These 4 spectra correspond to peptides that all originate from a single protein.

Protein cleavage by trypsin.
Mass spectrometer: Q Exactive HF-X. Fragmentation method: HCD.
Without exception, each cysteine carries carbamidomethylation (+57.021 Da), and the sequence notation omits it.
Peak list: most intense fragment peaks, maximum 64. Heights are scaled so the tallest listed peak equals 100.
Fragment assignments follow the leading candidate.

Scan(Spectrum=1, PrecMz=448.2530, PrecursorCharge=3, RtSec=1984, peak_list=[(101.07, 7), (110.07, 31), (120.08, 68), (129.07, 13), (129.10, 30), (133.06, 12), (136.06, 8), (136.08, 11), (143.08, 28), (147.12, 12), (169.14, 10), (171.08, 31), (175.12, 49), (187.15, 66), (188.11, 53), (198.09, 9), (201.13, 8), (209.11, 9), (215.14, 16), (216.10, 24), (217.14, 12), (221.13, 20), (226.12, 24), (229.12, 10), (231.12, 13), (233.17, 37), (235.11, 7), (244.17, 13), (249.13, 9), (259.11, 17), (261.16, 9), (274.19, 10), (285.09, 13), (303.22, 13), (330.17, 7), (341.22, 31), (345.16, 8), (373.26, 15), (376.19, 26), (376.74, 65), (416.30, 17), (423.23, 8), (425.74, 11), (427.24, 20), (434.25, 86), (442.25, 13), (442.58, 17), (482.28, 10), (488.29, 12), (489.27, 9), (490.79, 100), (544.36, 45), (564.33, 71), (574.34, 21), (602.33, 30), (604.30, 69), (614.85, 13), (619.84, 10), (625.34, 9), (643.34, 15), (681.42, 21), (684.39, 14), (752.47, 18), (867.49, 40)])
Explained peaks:
101.07 immonium Q
110.07 immonium H
120.08 immonium F
175.12 y1
188.11 a2
198.09 b2-H2O
201.13 int(ID-CO)
209.11 int(AH)
216.10 b2
221.13 int(TF-CO)
229.12 int(ID)
231.12 int(TF-H2O)
233.17 int(FI-CO)
249.13 int(TF)
261.16 int(FI)
303.22 y2
341.22 y5++
345.16 b3-H2O
376.19 int(FID)
376.74 y6++
416.30 y3
425.74 y7-NH3++
434.25 y7++
442.25 precursor-H2O+++
442.58 precursor-NH3+++
482.28 y8-NH3++
490.79 y8++
544.36 y4
564.33 y9++
614.85 y10++
681.42 y5
752.47 y6
867.49 y7
Candidate peptides: {"NTFIDAHQIKR": "very high"}

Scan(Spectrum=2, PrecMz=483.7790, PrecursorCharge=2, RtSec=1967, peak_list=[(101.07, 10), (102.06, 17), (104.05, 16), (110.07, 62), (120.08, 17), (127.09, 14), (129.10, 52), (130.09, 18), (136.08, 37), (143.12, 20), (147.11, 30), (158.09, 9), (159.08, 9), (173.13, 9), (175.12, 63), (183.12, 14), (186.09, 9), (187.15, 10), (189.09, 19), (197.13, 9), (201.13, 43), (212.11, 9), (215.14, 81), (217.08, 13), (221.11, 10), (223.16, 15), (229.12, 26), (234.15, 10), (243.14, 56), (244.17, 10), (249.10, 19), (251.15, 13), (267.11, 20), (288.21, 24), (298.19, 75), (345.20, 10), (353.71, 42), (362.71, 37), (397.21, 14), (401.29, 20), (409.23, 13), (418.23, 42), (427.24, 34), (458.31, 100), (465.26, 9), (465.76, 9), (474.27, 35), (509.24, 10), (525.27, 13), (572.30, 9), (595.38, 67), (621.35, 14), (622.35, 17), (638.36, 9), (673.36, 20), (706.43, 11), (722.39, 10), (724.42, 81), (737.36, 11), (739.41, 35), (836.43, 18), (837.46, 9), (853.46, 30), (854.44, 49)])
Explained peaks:
102.06 immonium E
110.07 immonium H
158.09 y1-NH3
175.12 y1
215.14 a2
243.14 b2
249.10 int(EH-H2O)
267.11 int(EH)
288.21 y2
298.19 y5++
353.71 y6-H2O++
362.71 y6++
401.29 y3
418.23 y7-H2O++
427.24 y7++
458.31 y4
595.38 y5
724.42 y6
836.43 y7-NH3
853.46 y7
Candidate peptides: {"LEEHGLLR": "very high"}

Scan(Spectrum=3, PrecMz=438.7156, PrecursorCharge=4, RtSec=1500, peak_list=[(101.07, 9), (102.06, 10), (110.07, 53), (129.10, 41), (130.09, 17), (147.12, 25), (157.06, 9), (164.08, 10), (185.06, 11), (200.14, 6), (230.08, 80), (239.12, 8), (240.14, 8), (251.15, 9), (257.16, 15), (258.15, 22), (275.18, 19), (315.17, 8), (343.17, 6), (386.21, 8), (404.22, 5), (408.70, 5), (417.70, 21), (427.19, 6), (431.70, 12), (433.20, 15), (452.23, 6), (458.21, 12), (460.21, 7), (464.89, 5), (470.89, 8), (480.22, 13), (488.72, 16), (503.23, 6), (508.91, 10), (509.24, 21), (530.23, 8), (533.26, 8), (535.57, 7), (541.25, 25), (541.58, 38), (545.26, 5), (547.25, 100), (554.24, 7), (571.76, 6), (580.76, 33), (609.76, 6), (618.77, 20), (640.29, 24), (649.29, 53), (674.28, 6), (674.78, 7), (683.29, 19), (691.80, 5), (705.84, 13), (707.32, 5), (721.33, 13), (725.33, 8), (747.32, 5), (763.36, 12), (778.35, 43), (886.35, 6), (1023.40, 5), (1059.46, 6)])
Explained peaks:
101.07 immonium Q
102.06 immonium E
110.07 immonium H
129.10 y1-H2O
130.09 y1-NH3
147.12 y1
200.14 a2
257.16 y2-H2O
258.15 y2-NH3
275.18 y2
386.21 y3-H2O
404.22 y3
433.20 y12+++
458.21 y8++
470.89 y13+++
508.91 y14+++
530.23 y10++
533.26 y4
571.76 y11-H2O++
580.76 y11++
640.29 y12-H2O++
649.29 y12++
705.84 y13++
721.33 y6
778.35 y7
1059.46 y10
Candidate peptides: {"LNNIHTSGHGGMEEQK": "very high"}

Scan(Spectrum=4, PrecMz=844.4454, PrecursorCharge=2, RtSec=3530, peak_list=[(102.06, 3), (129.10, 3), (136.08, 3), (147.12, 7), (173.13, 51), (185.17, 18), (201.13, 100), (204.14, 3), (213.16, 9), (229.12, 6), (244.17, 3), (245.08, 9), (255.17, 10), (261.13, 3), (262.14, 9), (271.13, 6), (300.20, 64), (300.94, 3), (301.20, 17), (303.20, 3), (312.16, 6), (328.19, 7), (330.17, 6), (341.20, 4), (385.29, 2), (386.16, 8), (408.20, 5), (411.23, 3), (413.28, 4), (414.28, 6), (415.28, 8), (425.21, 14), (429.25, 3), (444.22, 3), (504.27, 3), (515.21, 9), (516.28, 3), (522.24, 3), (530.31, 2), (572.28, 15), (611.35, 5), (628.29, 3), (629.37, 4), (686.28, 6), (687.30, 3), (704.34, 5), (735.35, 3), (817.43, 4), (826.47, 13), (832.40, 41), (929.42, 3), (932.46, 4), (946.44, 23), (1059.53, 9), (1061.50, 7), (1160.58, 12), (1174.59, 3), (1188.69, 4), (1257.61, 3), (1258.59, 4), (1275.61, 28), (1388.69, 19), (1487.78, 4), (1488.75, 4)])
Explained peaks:
129.10 y1-H2O
136.08 immonium Y
147.12 y1
173.13 a2
185.17 int(LV-CO)
201.13 b2
213.16 int(LV)
229.12 int(ID)
261.13 int(PY)
262.14 y2
300.20 b3
312.16 int(IDT-H2O)
328.19 int(VID)
330.17 int(IDT)
385.29 a4
408.20 int(PYF)
413.28 b4
425.21 y3
444.22 int(DTLN)
522.24 int(NPYF)
572.28 y4
611.35 b6-H2O
735.35 y5
832.40 y6
929.42 y7-NH3
946.44 y7
1059.53 y8
1160.58 y9
1257.61 y10-H2O
1258.59 y10-NH3
1275.61 y10
1388.69 y11
1487.78 y12
Candidate peptides: {"SLVIDTLNPYFYDK": "very high"}

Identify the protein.
Ribonuclease J (rnjA, A0A1D2KE14, Brochothrix thermosphacta).

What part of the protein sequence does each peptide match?
LEEHGLLR (108-115), NTFIDAHQIKR (277-287), LNNIHTSGHGGMEEQK (360-375), SLVIDTLNPYFYDK (529-542).

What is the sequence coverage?
covered=49; length=558 residues; coverage=9%